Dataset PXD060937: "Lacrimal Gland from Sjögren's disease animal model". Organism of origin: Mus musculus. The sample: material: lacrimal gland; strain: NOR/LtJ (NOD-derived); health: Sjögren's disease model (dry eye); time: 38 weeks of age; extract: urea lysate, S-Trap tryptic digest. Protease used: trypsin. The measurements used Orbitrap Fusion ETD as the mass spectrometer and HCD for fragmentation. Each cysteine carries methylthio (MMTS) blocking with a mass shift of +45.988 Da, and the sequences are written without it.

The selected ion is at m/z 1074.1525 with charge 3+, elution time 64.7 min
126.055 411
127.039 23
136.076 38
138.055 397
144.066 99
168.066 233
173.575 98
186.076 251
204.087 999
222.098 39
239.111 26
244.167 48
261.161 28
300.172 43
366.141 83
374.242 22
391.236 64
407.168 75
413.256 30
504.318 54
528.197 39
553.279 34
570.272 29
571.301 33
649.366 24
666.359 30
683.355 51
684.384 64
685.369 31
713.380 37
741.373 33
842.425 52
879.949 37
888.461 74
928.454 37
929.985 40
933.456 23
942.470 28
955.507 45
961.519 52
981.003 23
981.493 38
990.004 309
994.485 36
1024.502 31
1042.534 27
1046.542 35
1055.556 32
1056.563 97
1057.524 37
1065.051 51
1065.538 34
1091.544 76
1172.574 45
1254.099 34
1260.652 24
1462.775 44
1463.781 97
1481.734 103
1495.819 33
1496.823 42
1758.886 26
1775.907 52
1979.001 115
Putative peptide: LWLYHELSAFNGTPK plus an N-glycan near 1445 Da; its composition is open
Est. probability: 90%
Observed mass: 3219.436 Da
Peak labels:
126.055 411 none
127.039 23 none
136.076 38 Y immonium
138.055 397 HexNAc fragment oxonium
144.066 99 HexNAc fragment oxonium
168.066 233 HexNAc-2H2O oxonium
173.575 98 none
186.076 251 HexNAc-H2O oxonium
204.087 999 HexNAc oxonium
222.098 39 none
239.111 26 none
244.167 48 y2
261.161 28 none
300.172 43 b2
366.141 83 HexHexNAc oxonium
374.242 22 none
391.236 64 none
407.168 75 none
413.256 30 b3
504.318 54 none
528.197 39 Hex2HexNAc oxonium
553.279 34 none
570.272 29 none
571.301 33 none
649.366 24 none
666.359 30 none
683.355 51 none
684.384 64 none
685.369 31 none
713.380 37 b5
741.373 33 none
842.425 52 b6
879.949 37 none
888.461 74 Y0^2
928.454 37 none
929.985 40 none
933.456 23 none
942.470 28 none
955.507 45 b7
961.519 52 none
981.003 23 none
981.493 38 none
990.004 309 Y1^2
994.485 36 none
1024.502 31 none
1042.534 27 b8
1046.542 35 none
1055.556 32 none
1056.563 97 none
1057.524 37 none
1065.051 51 none
1065.538 34 none
1091.544 76 Y2^2
1172.574 45 Y3^2
1254.099 34 none
1260.652 24 b10
1462.775 44 none
1463.781 97 none
1481.734 103 none
1495.819 33 none
1496.823 42 none
1758.886 26 none
1775.907 52 Y0
1979.001 115 Y1